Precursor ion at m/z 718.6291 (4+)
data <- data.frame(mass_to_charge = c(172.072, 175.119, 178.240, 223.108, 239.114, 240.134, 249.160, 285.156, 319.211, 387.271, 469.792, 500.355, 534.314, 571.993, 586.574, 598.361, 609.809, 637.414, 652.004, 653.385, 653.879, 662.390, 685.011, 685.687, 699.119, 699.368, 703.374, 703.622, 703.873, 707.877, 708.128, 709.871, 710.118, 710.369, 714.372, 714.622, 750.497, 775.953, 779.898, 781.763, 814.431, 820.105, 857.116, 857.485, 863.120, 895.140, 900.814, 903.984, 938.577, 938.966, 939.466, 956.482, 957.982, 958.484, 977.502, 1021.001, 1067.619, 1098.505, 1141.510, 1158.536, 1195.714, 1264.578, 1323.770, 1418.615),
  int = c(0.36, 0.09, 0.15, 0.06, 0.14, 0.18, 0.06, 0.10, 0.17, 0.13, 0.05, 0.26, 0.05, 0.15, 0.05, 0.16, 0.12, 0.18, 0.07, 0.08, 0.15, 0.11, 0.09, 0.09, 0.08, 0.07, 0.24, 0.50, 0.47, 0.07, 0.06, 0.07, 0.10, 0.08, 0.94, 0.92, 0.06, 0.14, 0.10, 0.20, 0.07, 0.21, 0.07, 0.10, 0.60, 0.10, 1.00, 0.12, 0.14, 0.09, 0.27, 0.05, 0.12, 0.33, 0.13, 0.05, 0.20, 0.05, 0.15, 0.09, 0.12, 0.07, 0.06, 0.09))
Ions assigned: 175.119: y1+, 387.271: y3+, 500.355: y4+, 637.414: y5+, 319.211: y5++, 750.497: y6+, 938.577: y8+, 469.792: y8++, 1067.619: y9+, 534.314: y9++, 1195.714: y10+, 598.361: y10++, 1323.770: y11+, 662.390: y11++, 775.953: y13++, 857.485: y14++, 571.993: y14+++, 781.763: y20+++, 820.105: y21+++, 863.120: y22+++, 900.814: y23+++, 172.072: b1+, 285.156: b2+, 956.482: b8+, 1158.536: b10+, 653.385: y11-H2O++, 653.879: y11-NH3++, 1141.510: b10-NH3+, 1418.615: b12-NH3+, 714.372: precursor-NH3++++, 714.622: precursor-NH3++++ 13C
Top hit: [+43.0058]-QLEDGRTLSDYNIQKESTLHLVLR - 0.85
Calculated monoisotopic mass: 2870.4886 Da
Intensity explained: 62%
Bonds covered: 16 of 23
Measured neutral mass: 2870.487 Da
Order not fixed by the main ion series: G5-L8, S9-D10, N12-I13, S17-T18, V22-L23

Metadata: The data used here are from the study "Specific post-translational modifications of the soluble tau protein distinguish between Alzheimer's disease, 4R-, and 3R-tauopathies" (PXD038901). Organism: Homo sapiens. Conditions of this sample: material: post mortem brain cortex. The sample was digested using trypsin. Instrument: Orbitrap Fusion Lumos; fragmentation: HCD.